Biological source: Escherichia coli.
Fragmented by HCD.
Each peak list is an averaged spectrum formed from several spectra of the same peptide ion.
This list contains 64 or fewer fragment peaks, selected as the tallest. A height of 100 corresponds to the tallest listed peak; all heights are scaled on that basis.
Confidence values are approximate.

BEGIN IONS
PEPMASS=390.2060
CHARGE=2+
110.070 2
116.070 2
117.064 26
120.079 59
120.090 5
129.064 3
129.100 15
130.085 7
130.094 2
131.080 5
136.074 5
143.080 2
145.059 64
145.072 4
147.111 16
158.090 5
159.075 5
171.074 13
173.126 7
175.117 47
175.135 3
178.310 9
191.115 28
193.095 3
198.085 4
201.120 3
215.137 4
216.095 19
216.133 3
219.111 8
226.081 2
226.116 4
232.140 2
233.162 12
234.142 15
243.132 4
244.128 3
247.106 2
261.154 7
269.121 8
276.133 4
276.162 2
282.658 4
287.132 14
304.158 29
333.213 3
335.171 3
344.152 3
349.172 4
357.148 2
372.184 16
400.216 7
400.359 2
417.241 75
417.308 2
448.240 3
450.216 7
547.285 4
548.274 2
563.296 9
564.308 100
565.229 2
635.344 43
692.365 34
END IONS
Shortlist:
- SGAFIER [99%]
Calculated mass: 778.3974 Da | Intensity explained: 75% | Backbone bonds with an ion: 6 of 6 | Residues the ladder does not order: none
Fragment ions: a2 = 117.06, imm. F = 120.08, internal GA = 129.06, b2 = 145.06, y1-NH3 = 158.09, y1 = 175.12, internal AF-CO = 191.12, b3-H2O = 198.09, internal IE-CO = 215.14, b3 = 216.10, internal AF = 219.11, internal FI-CO = 233.16, internal IE = 243.13, internal FI = 261.15, internal GAF = 276.13, y4++ = 282.66, y2-NH3 = 287.13, y2 = 304.16, y3-NH3 = 400.22, y3 = 417.24, y4-NH3 = 547.29, y4 = 564.31, y5 = 635.34, y6 = 692.37